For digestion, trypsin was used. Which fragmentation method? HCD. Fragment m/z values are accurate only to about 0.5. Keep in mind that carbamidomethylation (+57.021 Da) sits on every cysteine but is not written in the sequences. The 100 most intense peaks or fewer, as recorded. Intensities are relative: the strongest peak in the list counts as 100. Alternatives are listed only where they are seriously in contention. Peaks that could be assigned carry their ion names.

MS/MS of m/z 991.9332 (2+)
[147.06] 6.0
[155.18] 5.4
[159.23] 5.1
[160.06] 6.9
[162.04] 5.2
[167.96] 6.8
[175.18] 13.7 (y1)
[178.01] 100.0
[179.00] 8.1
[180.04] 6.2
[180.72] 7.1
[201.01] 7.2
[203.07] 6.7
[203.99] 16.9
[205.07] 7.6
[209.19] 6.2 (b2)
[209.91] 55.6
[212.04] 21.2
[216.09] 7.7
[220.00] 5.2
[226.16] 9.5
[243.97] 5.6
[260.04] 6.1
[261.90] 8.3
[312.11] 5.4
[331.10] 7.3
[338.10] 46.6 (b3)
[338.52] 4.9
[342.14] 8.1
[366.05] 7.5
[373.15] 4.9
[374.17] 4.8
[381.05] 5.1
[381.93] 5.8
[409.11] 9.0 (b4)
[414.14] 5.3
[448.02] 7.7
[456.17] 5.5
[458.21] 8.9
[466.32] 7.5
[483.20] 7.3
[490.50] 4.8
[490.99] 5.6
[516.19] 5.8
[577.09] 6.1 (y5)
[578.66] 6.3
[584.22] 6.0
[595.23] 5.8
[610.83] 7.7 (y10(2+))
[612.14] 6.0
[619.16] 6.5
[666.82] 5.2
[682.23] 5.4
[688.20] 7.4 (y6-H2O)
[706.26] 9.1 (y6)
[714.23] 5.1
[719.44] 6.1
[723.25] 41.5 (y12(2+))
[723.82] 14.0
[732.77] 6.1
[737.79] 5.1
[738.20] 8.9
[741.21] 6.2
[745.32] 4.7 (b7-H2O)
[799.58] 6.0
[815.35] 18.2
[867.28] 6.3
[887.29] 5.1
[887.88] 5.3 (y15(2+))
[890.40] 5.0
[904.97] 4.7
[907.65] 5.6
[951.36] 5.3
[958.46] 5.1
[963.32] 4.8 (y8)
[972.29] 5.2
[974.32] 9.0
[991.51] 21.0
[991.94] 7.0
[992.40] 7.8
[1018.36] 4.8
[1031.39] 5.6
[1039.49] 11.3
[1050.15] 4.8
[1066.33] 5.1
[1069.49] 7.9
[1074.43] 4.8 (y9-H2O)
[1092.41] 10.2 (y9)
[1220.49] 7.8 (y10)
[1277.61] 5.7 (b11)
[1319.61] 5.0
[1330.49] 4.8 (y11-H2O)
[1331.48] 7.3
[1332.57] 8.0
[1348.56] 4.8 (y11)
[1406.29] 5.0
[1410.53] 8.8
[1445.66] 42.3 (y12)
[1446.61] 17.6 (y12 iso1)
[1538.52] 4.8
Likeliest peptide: (pyro)-QPEAEPQQEEKEEASDR
Probability correct: 99%
Chemical formula: C80H123N23O36
Theoretical neutral mass: 1981.8501 Da
Explained intensity: 27%
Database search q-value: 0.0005
Precursor neutral mass: 1981.852 Da